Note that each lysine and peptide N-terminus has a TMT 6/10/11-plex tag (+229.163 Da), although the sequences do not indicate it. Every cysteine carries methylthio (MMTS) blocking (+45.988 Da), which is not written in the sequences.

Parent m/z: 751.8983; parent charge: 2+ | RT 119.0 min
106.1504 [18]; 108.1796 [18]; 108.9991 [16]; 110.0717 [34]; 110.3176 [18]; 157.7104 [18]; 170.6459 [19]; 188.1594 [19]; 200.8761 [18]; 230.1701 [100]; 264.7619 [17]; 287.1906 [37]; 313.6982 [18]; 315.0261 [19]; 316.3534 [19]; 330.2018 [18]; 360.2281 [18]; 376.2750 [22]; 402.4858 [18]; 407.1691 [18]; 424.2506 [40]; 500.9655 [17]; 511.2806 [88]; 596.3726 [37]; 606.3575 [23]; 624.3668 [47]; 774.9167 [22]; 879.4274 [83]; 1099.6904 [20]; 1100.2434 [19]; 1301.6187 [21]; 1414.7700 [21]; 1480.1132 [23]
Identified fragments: imm(H) (110.0717) | whole tag (230.1701) | b1 (287.1906) | y1 (376.2750) | b2 (424.2506) | b3 (511.2806) | a4 (596.3726) | b4-H2O (606.3575) | b4 (624.3668) | y5 (879.4274)
Sequences that fit:
1) GHSIPECQK (confident)
Share of listed intensity explained: 54%; Taxon: Oryctolagus cuniculus; Precursor neutral mass: 1501.782 Da; Order not shown by the fragments: P5-Q8

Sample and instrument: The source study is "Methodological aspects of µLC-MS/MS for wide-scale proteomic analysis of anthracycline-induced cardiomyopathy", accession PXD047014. The sample under study is from Oryctolagus cuniculus. Experimental condition: strain: New Zealand White; material: left ventricular myocardium; tmt channels: daunorubicin-treated and saline control, 3 animals each. Cleavage enzyme: trypsin. The instrument was Q Exactive, and the fragmentation method was HCD.